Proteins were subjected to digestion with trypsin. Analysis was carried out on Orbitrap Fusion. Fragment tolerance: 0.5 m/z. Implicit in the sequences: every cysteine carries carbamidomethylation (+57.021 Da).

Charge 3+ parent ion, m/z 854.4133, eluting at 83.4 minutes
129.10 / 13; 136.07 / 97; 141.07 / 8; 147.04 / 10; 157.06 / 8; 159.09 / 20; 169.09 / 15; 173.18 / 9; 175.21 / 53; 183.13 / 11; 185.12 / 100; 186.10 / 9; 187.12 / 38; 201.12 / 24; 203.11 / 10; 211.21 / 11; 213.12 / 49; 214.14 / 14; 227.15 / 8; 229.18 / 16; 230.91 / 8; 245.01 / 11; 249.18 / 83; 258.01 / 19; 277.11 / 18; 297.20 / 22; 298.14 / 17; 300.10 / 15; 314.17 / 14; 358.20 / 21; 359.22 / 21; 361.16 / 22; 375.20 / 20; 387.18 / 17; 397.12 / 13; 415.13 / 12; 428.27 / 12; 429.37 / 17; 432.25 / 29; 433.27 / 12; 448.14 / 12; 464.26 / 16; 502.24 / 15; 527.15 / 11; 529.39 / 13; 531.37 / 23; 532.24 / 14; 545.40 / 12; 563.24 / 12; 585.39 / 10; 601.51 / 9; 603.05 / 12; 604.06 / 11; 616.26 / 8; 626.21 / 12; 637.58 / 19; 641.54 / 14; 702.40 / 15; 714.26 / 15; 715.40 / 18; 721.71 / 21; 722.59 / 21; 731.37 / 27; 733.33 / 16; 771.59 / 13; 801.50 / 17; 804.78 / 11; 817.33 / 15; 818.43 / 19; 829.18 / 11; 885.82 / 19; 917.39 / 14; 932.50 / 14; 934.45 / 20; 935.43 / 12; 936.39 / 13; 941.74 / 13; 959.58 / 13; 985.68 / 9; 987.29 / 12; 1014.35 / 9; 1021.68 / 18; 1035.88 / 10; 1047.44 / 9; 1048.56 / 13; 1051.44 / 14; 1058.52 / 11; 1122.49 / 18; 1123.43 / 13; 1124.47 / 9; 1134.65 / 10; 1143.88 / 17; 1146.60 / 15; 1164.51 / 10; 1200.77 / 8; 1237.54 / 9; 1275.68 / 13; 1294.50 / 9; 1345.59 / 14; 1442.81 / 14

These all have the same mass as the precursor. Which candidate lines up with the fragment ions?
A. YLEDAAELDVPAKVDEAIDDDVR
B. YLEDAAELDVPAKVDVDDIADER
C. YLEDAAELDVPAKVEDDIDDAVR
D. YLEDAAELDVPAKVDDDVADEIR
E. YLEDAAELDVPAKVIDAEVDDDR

Select D (YLEDAAELDVPAKVDDDVADEIR). Counting the matched b and y ions gives 13 for A, 15 for B, 15 for C, 17 for D and 15 for E.

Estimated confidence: 0.99
Matched peaks: 136.07 is imm(Y) | 249.18 is a2 | 175.21 is y1 | 277.11 is b2 | 1146.60 is y10 | 817.33 is y7 | 702.40 is y6 | 1442.81 is y13 | 932.50 is y8 | 1345.59 is y12 | 771.59 is y14^2 | 829.18 is y15^2 | 985.68 is y18^2 | 1047.44 is y9